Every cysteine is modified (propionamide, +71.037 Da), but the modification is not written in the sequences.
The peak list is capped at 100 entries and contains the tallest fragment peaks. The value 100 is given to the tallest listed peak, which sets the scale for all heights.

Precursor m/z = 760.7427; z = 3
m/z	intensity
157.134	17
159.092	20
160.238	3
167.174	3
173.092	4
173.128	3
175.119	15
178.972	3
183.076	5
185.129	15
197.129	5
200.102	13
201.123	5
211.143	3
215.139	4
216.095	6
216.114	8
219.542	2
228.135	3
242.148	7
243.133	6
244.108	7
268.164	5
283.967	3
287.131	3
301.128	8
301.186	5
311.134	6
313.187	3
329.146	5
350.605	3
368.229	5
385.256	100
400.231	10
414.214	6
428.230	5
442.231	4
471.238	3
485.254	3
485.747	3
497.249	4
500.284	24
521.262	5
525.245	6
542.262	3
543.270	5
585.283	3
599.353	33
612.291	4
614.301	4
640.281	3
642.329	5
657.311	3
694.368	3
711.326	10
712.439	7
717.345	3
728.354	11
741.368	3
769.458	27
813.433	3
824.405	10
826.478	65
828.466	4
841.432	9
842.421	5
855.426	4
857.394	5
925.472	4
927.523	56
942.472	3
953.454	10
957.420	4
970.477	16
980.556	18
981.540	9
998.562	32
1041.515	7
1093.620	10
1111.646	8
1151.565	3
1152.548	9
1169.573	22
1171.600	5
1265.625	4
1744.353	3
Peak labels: {"a2": 157.13, "immonium W": 159.09, "int. AT": 173.09, "y1": 175.12, "b2": 185.13, "int. AQ": 200.10, "int. PI": 211.14, "int. LE-CO": 215.14, "int. GW-CO": 216.11, "int. GGL": 228.14, "b3": 242.15, "int. LE": 243.13, "int. GW": 244.11, "int. WN": 301.13, "int. EAQ-H2O": 311.13, "int. AQL": 313.19, "int. EAQ": 329.15, "y3-NH3": 368.23, "y3": 385.26, "a4": 400.23, "int. NWL": 414.21, "b4": 428.23, "int. LEAQ": 442.23, "int. LGWN": 471.24, "y4": 500.28, "b5-NH3": 525.25, "y5": 599.35, "b6-NH3": 711.33, "y6": 712.44, "b6": 728.35, "y7": 769.46, "b7-NH3": 824.41, "y8": 826.48, "b7": 841.43, "y9": 927.52, "b8-NH3": 953.45, "b8": 970.48, "y10-H2O": 980.56, "y10-NH3": 981.54, "y10": 998.56, "b9": 1041.52, "y11": 1111.65, "b10-H2O": 1151.57, "b10-NH3": 1152.55, "b10": 1169.57, "b11-NH3": 1265.63}
Assignment: ALGWNWLEAQLATGGLVDPIR
Estimated confidence: very strong, 99%
Modifications: none
Mass error: +0.0 ppm
Matched intensity: 81%
Source protein: Epiplakin 1 (EPPK1, A0A3Q1LMV9)
Residues: 144-164
Precursor neutral mass: 2279.206 Da

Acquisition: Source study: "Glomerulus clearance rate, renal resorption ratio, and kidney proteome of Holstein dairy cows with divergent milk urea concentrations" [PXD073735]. The analysed material came from Bos taurus. Recorded for this sample: strain: German Holstein; material: kidney cortex and medulla; medium: total mixed ration, 15% crude protein. Peptides were generated by digestion with trypsin. Instrument: Q Exactive HF.